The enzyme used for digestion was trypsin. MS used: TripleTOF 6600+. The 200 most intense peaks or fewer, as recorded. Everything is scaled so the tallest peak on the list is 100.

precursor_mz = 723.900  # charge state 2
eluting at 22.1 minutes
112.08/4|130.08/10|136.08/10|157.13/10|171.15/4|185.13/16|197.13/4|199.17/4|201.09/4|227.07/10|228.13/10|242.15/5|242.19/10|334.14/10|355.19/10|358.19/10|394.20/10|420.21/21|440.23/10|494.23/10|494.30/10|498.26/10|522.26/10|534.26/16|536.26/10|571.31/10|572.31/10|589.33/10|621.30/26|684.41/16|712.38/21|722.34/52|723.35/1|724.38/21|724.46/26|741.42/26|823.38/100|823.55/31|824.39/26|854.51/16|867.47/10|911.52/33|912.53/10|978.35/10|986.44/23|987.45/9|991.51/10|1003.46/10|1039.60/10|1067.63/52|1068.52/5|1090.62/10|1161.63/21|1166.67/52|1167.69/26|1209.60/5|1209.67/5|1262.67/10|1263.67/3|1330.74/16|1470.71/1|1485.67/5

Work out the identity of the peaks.
130.08 y1-NH3, 136.08 Imm-Y, 185.13 b2, 228.13 GIG internal, 355.19 b4-H2O, 536.26 b5, 571.31 y5, 572.31 y11-H2O²⁺, 684.41 y6, 741.42 y7, 854.51 y8, 911.52 y9, 1161.63 y11, 1262.67 y12, 1263.67 y12 13C

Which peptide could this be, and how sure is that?
AITSYGIGLNVNPK [99%]

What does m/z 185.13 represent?
Peak m/z 185.13 -> b2: the first 2 residues (AI), charge 1+.